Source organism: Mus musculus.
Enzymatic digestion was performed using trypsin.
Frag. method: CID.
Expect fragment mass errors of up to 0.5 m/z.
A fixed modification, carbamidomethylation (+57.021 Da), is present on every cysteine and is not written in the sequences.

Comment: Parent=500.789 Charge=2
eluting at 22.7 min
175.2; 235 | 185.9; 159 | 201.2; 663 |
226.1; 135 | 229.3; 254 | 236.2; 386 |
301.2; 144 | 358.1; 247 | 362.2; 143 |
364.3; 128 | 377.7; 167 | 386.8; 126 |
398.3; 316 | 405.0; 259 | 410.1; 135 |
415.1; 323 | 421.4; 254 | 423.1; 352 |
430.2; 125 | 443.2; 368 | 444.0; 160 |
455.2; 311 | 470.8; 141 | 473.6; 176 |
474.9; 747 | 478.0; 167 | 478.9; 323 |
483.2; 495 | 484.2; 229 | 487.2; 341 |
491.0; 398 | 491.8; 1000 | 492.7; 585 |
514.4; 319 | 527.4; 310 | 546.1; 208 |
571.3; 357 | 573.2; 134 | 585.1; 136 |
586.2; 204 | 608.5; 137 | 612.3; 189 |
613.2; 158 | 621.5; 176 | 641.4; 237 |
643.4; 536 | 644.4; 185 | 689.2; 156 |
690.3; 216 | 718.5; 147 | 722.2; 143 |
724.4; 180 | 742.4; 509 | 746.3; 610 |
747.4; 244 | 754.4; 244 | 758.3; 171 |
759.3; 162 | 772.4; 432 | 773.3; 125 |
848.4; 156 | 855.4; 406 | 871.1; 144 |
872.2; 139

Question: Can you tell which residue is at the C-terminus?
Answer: Residue: lysine (K).

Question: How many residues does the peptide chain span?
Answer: 8 amino acid residues.

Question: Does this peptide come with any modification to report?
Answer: Yes. Modification(s): a heavy SILAC label on K6 and a heavy SILAC label on K8.

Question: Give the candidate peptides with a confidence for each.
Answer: {"DLEEVK(+6.02)QK(+6.02)": "near certain"}

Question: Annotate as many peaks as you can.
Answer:
mz,ion
491.8,precursor-H2O^2+
201.2,a2
643.4,y5
772.4,y6
443.2,y7^2+
487.2,b4
514.4,y4
358.1,b3
586.2,b5
644.4,y5 13C
848.4,b7
386.8,y6^2+
773.3,y6 13C

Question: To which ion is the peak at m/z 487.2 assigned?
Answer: The ion at m/z 487.2 is b4, corresponding to the first 4 residues (DLEE), charge 1+.

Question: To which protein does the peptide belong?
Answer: Apolipoprotein A-I (Apoa1, Q00623), residues 112 to 119 (not unique: other genes encoding it, 1).

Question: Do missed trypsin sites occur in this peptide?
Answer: There are none.